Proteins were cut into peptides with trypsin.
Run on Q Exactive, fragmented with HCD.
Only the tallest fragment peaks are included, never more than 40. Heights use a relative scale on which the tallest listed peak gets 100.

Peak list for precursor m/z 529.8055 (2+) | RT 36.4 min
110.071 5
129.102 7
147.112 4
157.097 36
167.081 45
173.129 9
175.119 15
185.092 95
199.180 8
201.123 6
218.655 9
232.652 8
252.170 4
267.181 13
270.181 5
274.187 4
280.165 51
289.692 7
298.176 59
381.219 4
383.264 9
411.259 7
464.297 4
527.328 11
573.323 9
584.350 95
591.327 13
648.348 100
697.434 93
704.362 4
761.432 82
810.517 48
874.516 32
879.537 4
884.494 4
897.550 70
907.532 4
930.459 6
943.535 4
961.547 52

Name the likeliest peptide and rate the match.
1) PSILGGM[Oxidation]IVR, 0.99

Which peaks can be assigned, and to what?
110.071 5 ?
129.102 7 ?
147.112 4 ?
157.097 36 a2
167.081 45 b2-H2O
173.129 9 internal-SI-CO
175.119 15 y1
185.092 95 b2
199.180 8 ?
201.123 6 internal-SI
218.655 9 ?
232.652 8 ?
252.170 4 ?
267.181 13 ?
270.181 5 a3
274.187 4 y2
280.165 51 b3-H2O
289.692 7 ?
298.176 59 b3
381.219 4 y7²⁺
383.264 9 a4
411.259 7 b4
464.297 4 ?
527.328 11 y5-CH4SO
573.323 9 ?
584.350 95 y6-CH4SO
591.327 13 y5
648.348 100 y6
697.434 93 y7-CH4SO
704.362 4 ?
761.432 82 y7
810.517 48 y8-CH4SO
874.516 32 y8
879.537 4 ?
884.494 4 b9
897.550 70 y9-CH4SO
907.532 4 ?
930.459 6 ?
943.535 4 y9-H2O
961.547 52 y9